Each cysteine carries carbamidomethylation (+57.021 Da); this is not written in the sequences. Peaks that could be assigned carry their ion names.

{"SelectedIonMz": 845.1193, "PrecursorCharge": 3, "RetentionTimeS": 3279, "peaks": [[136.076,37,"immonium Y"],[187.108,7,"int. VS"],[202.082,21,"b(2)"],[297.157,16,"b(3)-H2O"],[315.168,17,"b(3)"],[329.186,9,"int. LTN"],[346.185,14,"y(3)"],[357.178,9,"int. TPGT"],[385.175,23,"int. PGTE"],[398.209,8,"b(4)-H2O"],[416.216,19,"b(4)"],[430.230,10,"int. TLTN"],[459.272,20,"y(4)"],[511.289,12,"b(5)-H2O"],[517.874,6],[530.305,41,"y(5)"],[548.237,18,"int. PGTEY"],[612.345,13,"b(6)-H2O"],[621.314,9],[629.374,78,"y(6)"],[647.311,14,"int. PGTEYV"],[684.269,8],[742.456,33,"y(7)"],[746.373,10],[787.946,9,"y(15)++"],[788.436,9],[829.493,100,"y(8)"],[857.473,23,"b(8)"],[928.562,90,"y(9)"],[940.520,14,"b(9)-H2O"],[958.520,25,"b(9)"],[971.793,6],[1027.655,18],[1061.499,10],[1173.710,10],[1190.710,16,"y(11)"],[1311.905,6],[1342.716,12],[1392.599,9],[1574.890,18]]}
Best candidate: NSITLTNLTPGTEYVVSIVALNGR picked at isotope +1 (90%)
PTMs: none; Molecular formula: C111H186N30O37; Calculated mass: 2531.3595 Da; Explained intensity: 84%; Protein's organism: Homo sapiens; Neutral mass: 2532.336 Da (M+1 peak); Order taken from the database: N1-S2, L5-L8, P10-E13, Y14-V15, N22-R24

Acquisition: Sample: Homo sapiens. Peptides were generated by digestion with trypsin. How were the ions fragmented? By HCD.